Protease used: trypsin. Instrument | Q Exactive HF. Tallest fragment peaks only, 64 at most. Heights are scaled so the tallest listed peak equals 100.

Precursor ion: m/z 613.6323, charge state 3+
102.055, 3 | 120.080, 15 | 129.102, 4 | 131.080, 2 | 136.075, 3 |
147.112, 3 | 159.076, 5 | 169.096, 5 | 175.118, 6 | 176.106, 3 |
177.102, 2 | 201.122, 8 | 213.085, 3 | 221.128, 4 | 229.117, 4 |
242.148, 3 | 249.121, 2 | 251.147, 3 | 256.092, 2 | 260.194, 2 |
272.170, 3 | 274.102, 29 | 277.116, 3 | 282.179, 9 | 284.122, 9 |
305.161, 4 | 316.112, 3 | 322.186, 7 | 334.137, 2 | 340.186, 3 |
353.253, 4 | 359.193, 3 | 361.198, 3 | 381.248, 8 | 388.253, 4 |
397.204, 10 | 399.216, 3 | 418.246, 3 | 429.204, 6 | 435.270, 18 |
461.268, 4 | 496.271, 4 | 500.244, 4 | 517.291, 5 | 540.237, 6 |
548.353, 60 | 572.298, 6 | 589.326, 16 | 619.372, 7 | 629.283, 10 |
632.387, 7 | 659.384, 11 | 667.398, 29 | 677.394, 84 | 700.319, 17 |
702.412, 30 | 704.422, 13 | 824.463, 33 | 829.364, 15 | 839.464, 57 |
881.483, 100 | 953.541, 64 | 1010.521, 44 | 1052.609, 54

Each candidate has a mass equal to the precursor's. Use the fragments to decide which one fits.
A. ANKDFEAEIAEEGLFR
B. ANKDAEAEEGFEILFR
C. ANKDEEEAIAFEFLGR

B, peptide ANKDAEAEEGFEILFR.

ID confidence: near certain
Annotation:
y1 +R 175.118
y2 +F 322.186
y3 +L 435.270
y4 +I 548.353
y5 +E 677.394
y6 +F 824.463
y7 +G 881.483
y8 +E 1010.521
b4 429.204
b5 +A 500.244
b6 +E 629.283
b7 +A 700.319
b8 +E 829.364
y2-NH3 305.161
y3-NH3 418.246
y5-H2O 659.384
internal FE-CO 249.121
internal FE 277.116
internal DAE 316.112
internal EGF 334.137
Imm-E 102.055
Imm-F 120.080